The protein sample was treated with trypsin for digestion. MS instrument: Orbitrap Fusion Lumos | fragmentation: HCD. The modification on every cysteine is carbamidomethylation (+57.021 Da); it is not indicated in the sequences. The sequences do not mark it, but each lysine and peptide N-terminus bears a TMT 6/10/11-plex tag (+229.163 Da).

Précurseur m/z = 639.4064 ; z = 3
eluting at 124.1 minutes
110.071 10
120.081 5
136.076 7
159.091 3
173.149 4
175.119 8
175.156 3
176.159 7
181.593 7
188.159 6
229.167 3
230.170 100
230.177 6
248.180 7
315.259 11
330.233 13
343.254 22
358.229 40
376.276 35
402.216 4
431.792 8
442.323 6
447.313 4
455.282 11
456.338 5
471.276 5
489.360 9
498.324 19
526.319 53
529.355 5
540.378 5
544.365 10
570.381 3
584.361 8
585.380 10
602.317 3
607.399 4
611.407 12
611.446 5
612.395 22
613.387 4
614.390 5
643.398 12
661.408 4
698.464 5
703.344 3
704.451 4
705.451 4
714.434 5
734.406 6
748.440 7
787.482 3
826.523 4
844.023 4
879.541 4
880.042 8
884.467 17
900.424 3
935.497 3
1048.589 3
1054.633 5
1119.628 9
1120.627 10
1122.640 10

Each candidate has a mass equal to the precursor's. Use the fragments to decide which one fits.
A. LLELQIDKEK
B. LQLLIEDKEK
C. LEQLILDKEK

(A)
b and y ions that find a matching peak: 9 for A, 5 for B and 6 for C.

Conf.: 98%
Fragment assignments:
230.170 whole tag
315.259 a1
343.254 b1
376.276 y1
431.792 y3++
456.338 b2
585.380 b3
698.464 b4
787.482 y9++
826.523 b5
1054.633 b7